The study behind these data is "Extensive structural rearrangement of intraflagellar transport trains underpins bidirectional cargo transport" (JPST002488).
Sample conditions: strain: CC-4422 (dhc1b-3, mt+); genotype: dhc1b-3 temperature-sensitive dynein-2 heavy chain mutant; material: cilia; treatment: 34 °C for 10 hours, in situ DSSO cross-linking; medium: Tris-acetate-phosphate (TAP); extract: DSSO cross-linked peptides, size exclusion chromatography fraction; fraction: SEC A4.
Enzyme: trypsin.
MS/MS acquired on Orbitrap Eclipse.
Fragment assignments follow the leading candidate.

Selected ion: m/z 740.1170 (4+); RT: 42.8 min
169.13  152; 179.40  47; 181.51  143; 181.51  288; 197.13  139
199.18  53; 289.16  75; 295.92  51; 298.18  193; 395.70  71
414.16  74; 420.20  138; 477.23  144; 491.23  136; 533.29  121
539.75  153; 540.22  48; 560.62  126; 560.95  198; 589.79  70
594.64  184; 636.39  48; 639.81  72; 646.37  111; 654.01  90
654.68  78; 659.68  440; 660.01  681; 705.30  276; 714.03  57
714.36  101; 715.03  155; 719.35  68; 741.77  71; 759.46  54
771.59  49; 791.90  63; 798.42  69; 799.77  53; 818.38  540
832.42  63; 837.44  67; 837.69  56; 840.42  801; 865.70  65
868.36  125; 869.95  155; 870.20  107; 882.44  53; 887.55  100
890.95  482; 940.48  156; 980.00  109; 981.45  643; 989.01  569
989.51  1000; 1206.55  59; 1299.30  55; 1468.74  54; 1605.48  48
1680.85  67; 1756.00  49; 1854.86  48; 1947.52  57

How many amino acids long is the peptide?
26 residues long.

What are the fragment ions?
y3 +GGR = 289.16; y4 +M = 420.20; y5 +I = 533.29; y6 +L = 646.37; y7 +L = 759.46; y8 +K = 887.55; y13 = 1468.74; y14(2+) +N = 791.90; y15(2+) +P = 840.42; y15(3+) = 560.62; y16(2+) +T = 890.95; y17(2+) +V = 940.48; y18(2+) +P = 989.01; y18(3+) = 659.68; y19(3+) +Y = 714.03; b6 = 705.30; b7 +I = 818.38; b8 +Y = 981.45; b8(2+) = 491.23; b9(2+) +P = 539.75; b11(2+) +VT = 639.81; y16-17(2+) = 882.44; y18-18(2+) = 980.00; b5-18 = 540.22; PV-28 internal = 169.13; PV internal = 197.13; PVT internal = 298.18; PNSD internal = 414.16; y15(3+)+i = 560.95; y18(3+)+i = 660.01; y19(3+)+i = 714.36; y18(2+)+i = 989.51

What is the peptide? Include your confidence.
  FDHSAFIYPVTPNSDTYDKLLIMGGR - 0.99

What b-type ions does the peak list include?
b6, b7, b8, b9 and b11.

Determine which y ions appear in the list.
y3, y4, y5, y6, y7, y8, y13, y14, y15, y16, y17, y18 and y19.

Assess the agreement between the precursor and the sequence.
Expected m/z 740.1180; deviation -1.4 ppm.